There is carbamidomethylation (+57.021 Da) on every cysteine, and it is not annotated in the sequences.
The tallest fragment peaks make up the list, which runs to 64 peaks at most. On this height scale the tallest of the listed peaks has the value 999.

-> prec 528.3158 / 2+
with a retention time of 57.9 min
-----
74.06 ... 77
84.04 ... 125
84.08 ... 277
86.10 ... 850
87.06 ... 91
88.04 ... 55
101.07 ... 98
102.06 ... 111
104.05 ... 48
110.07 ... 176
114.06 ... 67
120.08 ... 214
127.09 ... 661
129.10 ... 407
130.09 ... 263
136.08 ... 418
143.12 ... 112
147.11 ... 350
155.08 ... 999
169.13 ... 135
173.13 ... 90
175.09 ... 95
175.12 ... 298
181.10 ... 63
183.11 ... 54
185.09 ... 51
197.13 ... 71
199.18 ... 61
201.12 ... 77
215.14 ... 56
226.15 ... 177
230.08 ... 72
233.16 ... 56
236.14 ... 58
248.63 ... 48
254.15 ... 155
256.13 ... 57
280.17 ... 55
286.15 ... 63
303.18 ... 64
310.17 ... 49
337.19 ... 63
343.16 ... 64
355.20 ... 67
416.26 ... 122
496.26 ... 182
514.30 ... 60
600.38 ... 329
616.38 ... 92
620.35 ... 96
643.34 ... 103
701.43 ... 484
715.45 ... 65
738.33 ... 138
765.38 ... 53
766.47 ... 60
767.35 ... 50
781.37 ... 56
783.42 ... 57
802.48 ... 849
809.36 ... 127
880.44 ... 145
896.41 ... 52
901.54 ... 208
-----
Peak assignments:
175.12	y1
303.18	y2
416.26	y3
600.38	y5
701.43	y6
802.48	y7
901.54	y8
155.08	b2
254.15	b3
355.20	b4
286.15	y2-NH3
236.14	b3-H2O
337.19	b4-H2O
127.09	a2
226.15	a3
169.13	int(PV-CO)
173.13	int(VT-CO)
183.11	int(VT-H2O)
197.13	int(PV)
201.12	int(VT)
74.06	imm(T)
84.04	imm(Q-NH3)
86.10	imm(L/I)
101.07	imm(Q)
Best match: GPVTTAIIQR [confident]
Elemental formula: C46H82N14O14
Bonds covered: 7 of 9
Protein match: Translation initiation factor IF-2, mitochondrial (Mtif2, Q91YJ5)
Species: Mus musculus
Order taken from the database: G1-P2, A6-I7

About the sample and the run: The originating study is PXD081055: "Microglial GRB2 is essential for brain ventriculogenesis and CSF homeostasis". The sample is from Mus musculus. Sample details: material: whole brain; genotype: wild type (Grb2 fl/fl control). Cleavage enzyme: trypsin. Instrument: Q Exactive Plus, HCD.